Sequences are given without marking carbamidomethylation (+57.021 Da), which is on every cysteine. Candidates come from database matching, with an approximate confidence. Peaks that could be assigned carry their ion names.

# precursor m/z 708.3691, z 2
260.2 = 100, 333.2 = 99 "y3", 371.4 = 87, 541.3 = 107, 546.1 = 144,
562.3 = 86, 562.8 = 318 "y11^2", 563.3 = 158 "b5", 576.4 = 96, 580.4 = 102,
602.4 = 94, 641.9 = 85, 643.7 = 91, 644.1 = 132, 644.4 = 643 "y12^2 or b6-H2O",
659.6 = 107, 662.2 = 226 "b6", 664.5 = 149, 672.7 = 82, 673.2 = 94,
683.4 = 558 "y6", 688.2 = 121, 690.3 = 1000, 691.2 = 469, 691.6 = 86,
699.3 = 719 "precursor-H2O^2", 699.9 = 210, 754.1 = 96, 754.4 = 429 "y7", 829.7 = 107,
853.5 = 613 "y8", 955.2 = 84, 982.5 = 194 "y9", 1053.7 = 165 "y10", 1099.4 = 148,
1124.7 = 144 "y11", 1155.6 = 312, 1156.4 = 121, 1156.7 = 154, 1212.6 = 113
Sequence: KYAAEVAHNVSAR, probability 99%
Formula: C61H98N20O19
Precursor error: -5.7 ppm
Share of listed intensity explained: 48%
Bonds covered: 7 of 12
Order taken from the database: K1-Y2, H8-V10, S11-R13

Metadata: organism=Prymnesium parvum. Experimental condition: strain: 12B1; material: lyophilized cell pellet; extract: tryptic peptides (urea/SDS lysate). Digested with trypsin. The mass spectrometer used was Orbitrap Fusion, with CID as the fragmentation method. Expect fragment mass errors of up to 0.5 m/z.